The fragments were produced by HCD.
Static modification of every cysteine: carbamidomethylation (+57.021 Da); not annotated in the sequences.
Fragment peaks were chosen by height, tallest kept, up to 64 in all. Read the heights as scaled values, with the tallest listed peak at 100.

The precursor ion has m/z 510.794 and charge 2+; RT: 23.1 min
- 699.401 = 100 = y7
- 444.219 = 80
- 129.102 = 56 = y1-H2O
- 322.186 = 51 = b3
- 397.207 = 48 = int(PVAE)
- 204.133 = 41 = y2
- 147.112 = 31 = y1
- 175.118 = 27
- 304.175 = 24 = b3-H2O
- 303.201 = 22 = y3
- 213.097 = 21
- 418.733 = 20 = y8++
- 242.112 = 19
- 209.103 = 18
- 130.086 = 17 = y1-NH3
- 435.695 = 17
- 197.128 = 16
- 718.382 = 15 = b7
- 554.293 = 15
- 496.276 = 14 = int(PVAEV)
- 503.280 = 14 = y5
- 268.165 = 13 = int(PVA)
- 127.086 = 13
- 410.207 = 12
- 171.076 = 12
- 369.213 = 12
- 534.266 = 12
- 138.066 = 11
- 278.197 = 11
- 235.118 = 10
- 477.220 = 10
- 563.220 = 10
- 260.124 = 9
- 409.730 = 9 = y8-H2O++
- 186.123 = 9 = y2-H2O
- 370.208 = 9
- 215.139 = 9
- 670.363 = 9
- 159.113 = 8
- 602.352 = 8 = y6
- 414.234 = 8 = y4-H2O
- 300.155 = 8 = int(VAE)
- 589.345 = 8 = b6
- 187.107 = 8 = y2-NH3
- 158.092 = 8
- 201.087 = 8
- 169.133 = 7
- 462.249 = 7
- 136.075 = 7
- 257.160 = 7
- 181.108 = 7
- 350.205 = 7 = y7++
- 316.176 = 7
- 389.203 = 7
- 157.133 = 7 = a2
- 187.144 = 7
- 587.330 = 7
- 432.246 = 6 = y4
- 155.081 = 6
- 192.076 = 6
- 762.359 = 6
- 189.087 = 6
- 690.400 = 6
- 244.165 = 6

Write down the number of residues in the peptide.
Length: 10 residues.

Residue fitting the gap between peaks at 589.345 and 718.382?
Difference 129.037, in line with glutamate (E) (residue mass 129.043).

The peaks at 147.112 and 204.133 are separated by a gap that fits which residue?
The gap comes to 57.021. The residue that fits is glycine (G), residue mass 57.021.

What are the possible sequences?
- LAHPVAEVGK	firm, 99%